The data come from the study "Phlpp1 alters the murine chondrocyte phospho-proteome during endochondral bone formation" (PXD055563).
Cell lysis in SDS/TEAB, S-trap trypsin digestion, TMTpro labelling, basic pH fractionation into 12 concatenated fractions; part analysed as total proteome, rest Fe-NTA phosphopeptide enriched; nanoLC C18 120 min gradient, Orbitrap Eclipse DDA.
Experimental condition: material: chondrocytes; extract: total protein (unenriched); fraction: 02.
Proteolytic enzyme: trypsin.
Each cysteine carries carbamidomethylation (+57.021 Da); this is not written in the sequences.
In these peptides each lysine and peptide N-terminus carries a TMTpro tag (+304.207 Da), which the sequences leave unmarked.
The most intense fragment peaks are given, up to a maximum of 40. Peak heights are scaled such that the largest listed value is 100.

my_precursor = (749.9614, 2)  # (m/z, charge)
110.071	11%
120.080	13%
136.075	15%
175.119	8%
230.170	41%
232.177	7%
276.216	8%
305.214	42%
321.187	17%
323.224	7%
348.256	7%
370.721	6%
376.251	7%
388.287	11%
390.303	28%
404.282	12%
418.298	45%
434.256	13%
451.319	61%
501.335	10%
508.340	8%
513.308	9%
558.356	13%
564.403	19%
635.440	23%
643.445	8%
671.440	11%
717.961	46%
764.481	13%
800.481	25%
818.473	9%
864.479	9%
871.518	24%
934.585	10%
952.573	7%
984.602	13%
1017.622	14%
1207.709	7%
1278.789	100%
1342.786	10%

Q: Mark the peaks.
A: 451.319: y1 +K | 564.403: y2 +L | 635.440: y3 +A | 764.481: y4 +E | 934.585: y6 +GL | 418.298: b1 +L | 864.479: b5 | 1017.622: y7-CH4SO | 501.335: b2-CH4SO | 558.356: b3-CH4SO | 671.440: b4-CH4SO | 800.481: b5-CH4SO | 871.518: b6-CH4SO | 984.602: b7-CH4SO | 390.303: a1 | 717.961: parent-CH4SO 2+ | 305.214: tag ion

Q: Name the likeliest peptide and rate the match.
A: LM[+15.9949]GLEALK (confidence 99%)

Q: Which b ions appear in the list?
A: b1 and b5.

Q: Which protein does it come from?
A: T-complex protein 1 subunit epsilon (Cct5, P80316), residues 28 to 35.

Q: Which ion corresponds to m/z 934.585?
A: The signal at m/z 934.585 is annotated y6: the last 6 residues (GLEALK), charge 1+.